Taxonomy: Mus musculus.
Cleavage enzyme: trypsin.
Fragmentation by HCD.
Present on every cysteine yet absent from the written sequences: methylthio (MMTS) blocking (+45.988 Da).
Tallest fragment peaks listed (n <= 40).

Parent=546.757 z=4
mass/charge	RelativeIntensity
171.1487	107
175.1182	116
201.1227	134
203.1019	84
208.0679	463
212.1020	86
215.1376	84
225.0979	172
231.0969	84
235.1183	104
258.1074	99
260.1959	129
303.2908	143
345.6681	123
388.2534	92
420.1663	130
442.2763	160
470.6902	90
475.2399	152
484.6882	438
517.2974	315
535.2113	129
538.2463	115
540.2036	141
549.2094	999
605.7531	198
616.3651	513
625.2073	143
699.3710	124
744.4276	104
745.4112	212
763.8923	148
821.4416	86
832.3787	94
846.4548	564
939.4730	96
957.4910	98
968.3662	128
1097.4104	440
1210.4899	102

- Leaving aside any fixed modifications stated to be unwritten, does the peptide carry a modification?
  No, none.

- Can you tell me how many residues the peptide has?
  18 amino acid residues.

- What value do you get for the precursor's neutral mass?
  Multiplying (m/z − 1.00728) by 4 gives a neutral mass of 2182.999 Da.

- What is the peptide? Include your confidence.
  SHIHSQCEELQTEVEQLK
Probability correct: 99%

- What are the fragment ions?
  {"260.1959": "y2", "388.2534": "y3", "517.2974": "y4", "616.3651": "y5", "745.4112": "y6", "846.4548": "y7", "225.0979": "b2", "475.2399": "b4", "345.6681": "b6^2", "420.1663": "b7^2", "968.3662": "b8", "484.6882": "b8^2", "1097.4104": "b9", "549.2094": "b9^2", "1210.4899": "b10", "605.7531": "b10^2", "957.4910": "y8-17", "540.2036": "b9-18^2", "203.1019": "int(TE-28)", "231.0969": "int(TE)", "258.1074": "int(EQ)"}

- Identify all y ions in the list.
  y2, y3, y4, y5, y6 and y7.